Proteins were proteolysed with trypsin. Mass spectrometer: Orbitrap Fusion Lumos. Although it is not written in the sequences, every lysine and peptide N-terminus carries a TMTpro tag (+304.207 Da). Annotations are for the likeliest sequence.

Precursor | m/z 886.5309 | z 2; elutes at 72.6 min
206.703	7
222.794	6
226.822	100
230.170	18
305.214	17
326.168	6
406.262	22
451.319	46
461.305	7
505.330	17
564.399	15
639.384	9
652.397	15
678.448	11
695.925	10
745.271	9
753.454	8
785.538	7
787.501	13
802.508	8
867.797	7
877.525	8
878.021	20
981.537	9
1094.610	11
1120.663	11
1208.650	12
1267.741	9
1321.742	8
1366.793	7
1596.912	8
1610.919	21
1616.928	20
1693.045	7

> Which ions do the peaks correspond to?
ion	m/z
cleaved tag	305.214
b(1)	406.262
y(1)	451.319
b(2)	505.330
y(2)	564.399
b(3)	652.397
y(3)	678.448
prec-H2O++	877.525
prec-NH3++	878.021
b(6)	981.537
b(7)	1094.610
y(7)	1120.663
b(8)	1208.650
y(8)	1267.741
b(9)	1321.742
y(9)	1366.793

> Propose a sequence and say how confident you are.
TVFSQNLNLK
Assignment confidence: high, 99%

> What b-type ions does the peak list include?
b1, b2, b3, b6, b7, b8 and b9.

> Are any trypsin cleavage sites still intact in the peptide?
There are none.

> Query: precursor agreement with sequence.
The error is -0.9 ppm relative to the theoretical m/z of 886.5317.

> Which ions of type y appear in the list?
y1, y2, y3, y7, y8 and y9.